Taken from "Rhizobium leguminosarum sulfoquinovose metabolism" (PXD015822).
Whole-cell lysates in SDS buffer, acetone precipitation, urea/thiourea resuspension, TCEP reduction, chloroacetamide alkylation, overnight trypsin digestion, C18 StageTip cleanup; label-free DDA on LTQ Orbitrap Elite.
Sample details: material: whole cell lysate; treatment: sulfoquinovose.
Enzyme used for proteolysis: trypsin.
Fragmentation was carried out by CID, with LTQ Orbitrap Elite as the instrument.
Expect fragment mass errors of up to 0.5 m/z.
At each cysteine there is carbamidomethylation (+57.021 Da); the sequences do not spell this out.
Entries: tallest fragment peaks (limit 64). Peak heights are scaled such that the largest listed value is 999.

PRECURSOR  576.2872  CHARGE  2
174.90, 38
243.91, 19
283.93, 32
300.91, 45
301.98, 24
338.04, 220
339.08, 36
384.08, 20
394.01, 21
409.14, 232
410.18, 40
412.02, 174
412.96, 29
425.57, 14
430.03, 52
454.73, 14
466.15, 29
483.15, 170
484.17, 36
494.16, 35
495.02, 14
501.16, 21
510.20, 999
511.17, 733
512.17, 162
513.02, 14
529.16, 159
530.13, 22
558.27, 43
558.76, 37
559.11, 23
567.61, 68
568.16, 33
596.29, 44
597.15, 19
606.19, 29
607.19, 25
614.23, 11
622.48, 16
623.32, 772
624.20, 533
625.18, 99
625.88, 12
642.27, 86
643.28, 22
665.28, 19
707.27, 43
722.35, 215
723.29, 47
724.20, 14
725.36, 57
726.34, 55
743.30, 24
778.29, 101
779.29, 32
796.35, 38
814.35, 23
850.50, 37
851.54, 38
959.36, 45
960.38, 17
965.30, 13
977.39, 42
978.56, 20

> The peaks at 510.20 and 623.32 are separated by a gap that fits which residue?
Here the gap is 113.12, a match for leucine or isoleucine (L/I) with its residue mass of 113.08.

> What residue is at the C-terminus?
Arginine, written R.

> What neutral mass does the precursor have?
M = (m/z − 1.00728) × 2 = 1150.560 Da.

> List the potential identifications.
EGDQVITAYR (secure, 99%)

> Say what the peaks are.
- 283.93: b3-H2O
- 338.04: y2
- 409.14: y3
- 410.18: y3 iso1
- 412.02: b4-H2O
- 412.96: b4-H2O iso1
- 430.03: b4
- 483.15: y8^2
- 501.16: a5
- 510.20: y4
- 529.16: b5
- 530.13: b5 iso1
- 606.19: y5-NH3
- 623.32: y5
- 642.27: b6
- 643.28: b6 iso1
- 722.35: y6
- 723.29: y6 iso1
- 725.36: b7-H2O
- 743.30: b7
- 796.35: b8-H2O
- 814.35: b8
- 850.50: y7
- 959.36: b9-H2O
- 977.39: b9
- 978.56: b9 iso1

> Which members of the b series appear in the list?
b4, b5, b6, b7, b8 and b9.

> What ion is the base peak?
Ion y4 is the peak at m/z 510.20: the last 4 residues (TAYR), charge 1+.

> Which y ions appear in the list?
y2, y3, y4, y5, y6, y7 and y8.

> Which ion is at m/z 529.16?
m/z 529.16 is labelled b5, which refers to the first 5 residues (EGDQV), charge 1+.